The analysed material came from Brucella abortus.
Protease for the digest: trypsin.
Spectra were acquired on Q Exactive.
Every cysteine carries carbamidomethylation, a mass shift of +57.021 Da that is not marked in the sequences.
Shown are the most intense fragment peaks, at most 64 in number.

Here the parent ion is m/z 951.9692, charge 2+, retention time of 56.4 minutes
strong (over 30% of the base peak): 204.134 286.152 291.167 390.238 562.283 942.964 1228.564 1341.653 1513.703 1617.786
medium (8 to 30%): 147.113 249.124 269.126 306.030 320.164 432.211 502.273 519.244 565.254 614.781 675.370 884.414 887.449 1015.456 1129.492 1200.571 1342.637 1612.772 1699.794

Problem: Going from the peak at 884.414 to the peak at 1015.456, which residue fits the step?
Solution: Observed 131.042, residue mass 131.040, matched to methionine (M).

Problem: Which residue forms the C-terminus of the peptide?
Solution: The residue is lysine (K).

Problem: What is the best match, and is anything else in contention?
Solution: {"ERPGESEVMNVIGDVSGK": "99%"}

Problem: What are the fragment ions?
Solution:
ion	m/z
y1	147.113
y2	204.134
b2-NH3	269.126
b2	286.152
y3	291.167
y4	390.238
y6	562.283
b10++	565.254
b11++	614.781
y7	675.370
b8	884.414
y17++	887.449
parent-H2O++	942.964
b9	1015.456
b10	1129.492
a11	1200.571
b11	1228.564
b12	1341.653
b14	1513.703
b15	1612.772
y16	1617.786
b16	1699.794

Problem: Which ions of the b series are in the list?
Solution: b2, b8, b9, b10, b11, b12, b14, b15 and b16.

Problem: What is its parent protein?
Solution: Ribose-phosphate pyrophosphokinase (prsA, Q57BY4), residues 193 to 210.